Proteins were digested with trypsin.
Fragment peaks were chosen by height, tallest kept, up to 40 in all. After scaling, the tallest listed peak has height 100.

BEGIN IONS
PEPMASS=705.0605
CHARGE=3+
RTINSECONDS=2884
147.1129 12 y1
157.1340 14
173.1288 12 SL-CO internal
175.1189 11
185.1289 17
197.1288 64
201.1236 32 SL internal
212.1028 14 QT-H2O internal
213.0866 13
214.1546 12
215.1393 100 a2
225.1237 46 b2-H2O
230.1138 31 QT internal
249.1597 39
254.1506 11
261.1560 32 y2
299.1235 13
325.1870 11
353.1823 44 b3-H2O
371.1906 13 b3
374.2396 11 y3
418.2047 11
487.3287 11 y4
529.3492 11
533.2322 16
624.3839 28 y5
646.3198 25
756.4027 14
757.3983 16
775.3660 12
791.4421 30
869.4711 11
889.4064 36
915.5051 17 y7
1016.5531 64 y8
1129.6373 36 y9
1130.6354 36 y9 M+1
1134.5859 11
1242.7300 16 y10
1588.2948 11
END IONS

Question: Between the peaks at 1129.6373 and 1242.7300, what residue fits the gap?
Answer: It works out to 113.0927, which fits leucine or isoleucine (L/I) (residue mass 113.0841).

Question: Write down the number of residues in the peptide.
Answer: Its length is 18 residues.

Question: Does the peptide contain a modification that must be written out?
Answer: No, none.

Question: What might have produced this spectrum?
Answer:
* ELQTQASLLLTYQHLINK, 0.99

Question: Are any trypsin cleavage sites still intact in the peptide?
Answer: No.

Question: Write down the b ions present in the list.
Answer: b3.